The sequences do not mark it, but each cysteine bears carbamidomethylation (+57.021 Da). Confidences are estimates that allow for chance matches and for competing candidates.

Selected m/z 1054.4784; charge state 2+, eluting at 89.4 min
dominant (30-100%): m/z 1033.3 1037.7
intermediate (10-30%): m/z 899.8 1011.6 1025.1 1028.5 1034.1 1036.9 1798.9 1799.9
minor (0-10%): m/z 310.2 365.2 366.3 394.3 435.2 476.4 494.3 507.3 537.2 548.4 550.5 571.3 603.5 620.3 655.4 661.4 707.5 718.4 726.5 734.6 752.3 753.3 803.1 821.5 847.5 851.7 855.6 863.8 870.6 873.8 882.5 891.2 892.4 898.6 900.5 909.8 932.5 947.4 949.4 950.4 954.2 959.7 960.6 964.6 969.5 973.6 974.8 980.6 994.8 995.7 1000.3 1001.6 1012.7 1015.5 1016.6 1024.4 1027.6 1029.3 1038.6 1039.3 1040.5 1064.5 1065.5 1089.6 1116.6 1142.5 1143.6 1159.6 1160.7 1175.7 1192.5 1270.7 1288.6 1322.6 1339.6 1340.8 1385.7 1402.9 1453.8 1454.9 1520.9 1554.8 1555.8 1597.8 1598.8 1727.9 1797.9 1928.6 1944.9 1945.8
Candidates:
#1 (+43.01)-HEPFTNFQDQNNVEAFK: probable, 90%
PTMs: carbamylation on the N-terminus
Molecular formula: C93H130N26O31
Monoisotopic mass: 2106.9395 Da
Mass error: +1.3 ppm
Explained intensity: 28%
Neutral mass: 2106.942 Da
Stretches of unproven order: P3-F4, N12-V13, A15-K17
Labelled peaks:
m/z 365.2: y3
m/z 494.3: y4
m/z 707.5: y6
m/z 821.5: y7
m/z 949.4: y8
m/z 1064.5: y9
m/z 1192.5: y10
m/z 1339.6: y11
m/z 1453.8: y12
m/z 1554.8: y13
m/z 1798.9: y15
m/z 964.6: y16²⁺
m/z 310.2: b2
m/z 655.4: b5
m/z 1159.6: b9
m/z 476.4: y4-H2O
m/z 932.5: y8-NH3
m/z 1175.7: y10-NH3
m/z 1322.6: y11-NH3
m/z 752.3: b6-NH3
m/z 898.6: b7-H2O
m/z 1027.6: b8-NH3
m/z 1142.5: b9-NH3
m/z 1597.8: b13-NH3
m/z 1797.9: b15-NH3
m/z 1944.9: b16-NH3
m/z 1065.5: y9 isotope
m/z 1340.8: y11 isotope
m/z 1454.9: y12 isotope
m/z 1555.8: y13 isotope
m/z 1598.8: b13-NH3 isotope
m/z 1799.9: y15 isotope
m/z 1945.8: b16-NH3 isotope

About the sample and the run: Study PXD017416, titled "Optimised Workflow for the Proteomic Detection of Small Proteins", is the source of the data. Source species: Bacillus subtilis subsp. subtilis str. 168. Digested with trypsin. Fragmentation used: CID. Low-resolution MS/MS; allow 0.5 m/z on fragment masses.